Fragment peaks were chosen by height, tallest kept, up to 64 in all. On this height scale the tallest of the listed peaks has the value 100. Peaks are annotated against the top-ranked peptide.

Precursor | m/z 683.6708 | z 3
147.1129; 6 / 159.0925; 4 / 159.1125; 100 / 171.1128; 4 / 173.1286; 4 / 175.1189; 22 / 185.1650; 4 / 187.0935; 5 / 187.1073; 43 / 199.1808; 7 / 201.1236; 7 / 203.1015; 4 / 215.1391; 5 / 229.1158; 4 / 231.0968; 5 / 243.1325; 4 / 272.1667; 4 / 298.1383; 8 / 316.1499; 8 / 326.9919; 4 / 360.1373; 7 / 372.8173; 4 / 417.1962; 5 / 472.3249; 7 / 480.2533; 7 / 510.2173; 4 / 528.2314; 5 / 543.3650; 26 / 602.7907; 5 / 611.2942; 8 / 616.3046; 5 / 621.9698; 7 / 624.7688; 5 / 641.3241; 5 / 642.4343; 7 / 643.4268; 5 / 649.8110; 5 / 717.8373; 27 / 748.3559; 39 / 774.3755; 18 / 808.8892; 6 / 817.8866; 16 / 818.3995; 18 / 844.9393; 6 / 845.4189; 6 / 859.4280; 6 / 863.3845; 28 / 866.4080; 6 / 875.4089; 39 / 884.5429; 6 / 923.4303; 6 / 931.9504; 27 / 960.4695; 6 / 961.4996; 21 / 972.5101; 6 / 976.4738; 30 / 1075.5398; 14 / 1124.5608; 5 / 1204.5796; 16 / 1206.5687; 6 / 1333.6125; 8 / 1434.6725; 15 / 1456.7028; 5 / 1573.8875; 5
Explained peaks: 159.1125 [a(2)] | 173.1286 [int. SI-CO] | 175.1189 [y(1)] | 187.1073 [b(2)] | 201.1236 [int. SI] | 203.1015 [int. TE-CO] | 215.1391 [int. IT] | 229.1158 [int. LN(deam)] | 231.0968 [int. TE] | 298.1383 [int. LN(deam)S-H2O] | 316.1499 [int. LN(deam)S] | 360.1373 [int. TEE] | 417.1962 [int. N(deam)SIT] | 480.2533 [y(4)] | 602.7907 [y(10)++] | 611.2942 [y(5)] | 717.8373 [y(12)++] | 748.3559 [y(6)] | 774.3755 [y(13)++] | 808.8892 [y(14)-H2O++] | 817.8866 [y(14)++] | 845.4189 [b(8)] | 863.3845 [y(7)] | 866.4080 [y(15)-H2O++] | 875.4089 [y(15)++] | 923.4303 [y(16)-NH3++] | 931.9504 [y(16)++] | 976.4738 [y(8)] | 1075.5398 [y(9)] | 1204.5796 [y(10)] | 1333.6125 [y(11)] | 1434.6725 [y(12)]
Proposed sequence: SVLN(deam)SITEEVLDHMGTFR
Confidence: high
PTMs: deamidation on N4; Formula: C88H141N23O31S; Calculated mass: 2047.9885 Da; Mass error: +1.0 ppm; Backbone bonds with an ion: 14 of 17; Source protein: Origin recognition complex subunit 2 (ORC2, Q13416); Residues: 350-367; Taxon: Homo sapiens; Neutral mass: 2047.991 Da; Stretches of unproven order: S1-V2, G15-F17

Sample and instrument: Derived from Homo sapiens. The sample was digested using trypsin. The peptide ions were fragmented by HCD.